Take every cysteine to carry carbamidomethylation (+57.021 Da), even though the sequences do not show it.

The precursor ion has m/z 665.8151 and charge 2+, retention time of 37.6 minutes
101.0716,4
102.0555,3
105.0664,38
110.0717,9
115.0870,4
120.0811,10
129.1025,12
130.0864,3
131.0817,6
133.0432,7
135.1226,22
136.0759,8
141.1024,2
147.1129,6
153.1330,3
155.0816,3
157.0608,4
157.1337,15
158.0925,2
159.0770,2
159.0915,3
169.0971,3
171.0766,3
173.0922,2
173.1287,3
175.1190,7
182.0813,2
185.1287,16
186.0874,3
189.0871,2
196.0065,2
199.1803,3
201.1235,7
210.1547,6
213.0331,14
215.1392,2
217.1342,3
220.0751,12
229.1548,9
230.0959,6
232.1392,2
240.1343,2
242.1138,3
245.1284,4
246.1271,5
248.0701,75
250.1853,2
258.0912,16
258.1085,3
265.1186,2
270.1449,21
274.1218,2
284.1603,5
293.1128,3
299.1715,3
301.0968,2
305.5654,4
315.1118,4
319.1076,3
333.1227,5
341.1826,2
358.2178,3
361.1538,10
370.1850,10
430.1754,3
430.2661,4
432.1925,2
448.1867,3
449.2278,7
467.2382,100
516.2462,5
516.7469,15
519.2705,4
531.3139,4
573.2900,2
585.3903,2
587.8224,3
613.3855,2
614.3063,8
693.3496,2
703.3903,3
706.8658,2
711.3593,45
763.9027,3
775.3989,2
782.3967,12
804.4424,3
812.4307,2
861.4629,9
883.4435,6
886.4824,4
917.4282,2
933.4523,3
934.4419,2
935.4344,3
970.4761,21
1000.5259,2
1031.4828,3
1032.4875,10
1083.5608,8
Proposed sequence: SCISTAPFPCGK(+6.02), confident
Mods: a heavy SILAC label on K12
Formula: C50[13C]6H89N15O18S2
Matched intensity: 59%
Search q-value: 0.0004
Organism: Mus musculus
Order not fixed by the main ion series: S1-C2
Peak identities: y1 (153.1330) | y2 (210.1547) | y3 (370.1850) | y4 (467.2382) | y5 (614.3063) | y6 (711.3593) | y7 (782.3967) | y8 (883.4435) | y9 (970.4761) | y10 (1083.5608) | b2 (248.0701) | b3 (361.1538) | b4 (448.1867) | y1-H2O (135.1226) | y4-H2O (449.2278) | b4-H2O (430.1754) | a2 (220.0751) | internal AP-CO (141.1024) | internal TA-H2O (155.0816) | internal AP (169.0971) | internal ST-H2O (171.0766) | internal TA (173.0922) | internal IS-CO (173.1287) | internal ST (189.0871) | internal IS (201.1235) | internal PF-CO (217.1342) | internal PC-CO (230.0959) | internal PF (245.1284) | internal CI-CO (246.1271) | internal PC (258.0912) | internal TAP (270.1449) | internal CI (274.1218) | internal PCG (315.1118) | imm. F (120.0811) | imm. C(cam) (133.0432)

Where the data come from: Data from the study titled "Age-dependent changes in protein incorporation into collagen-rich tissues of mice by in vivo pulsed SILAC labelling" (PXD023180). Species sampled: Mus musculus. The enzyme used for digestion was trypsin. Acquired with HCD fragmentation.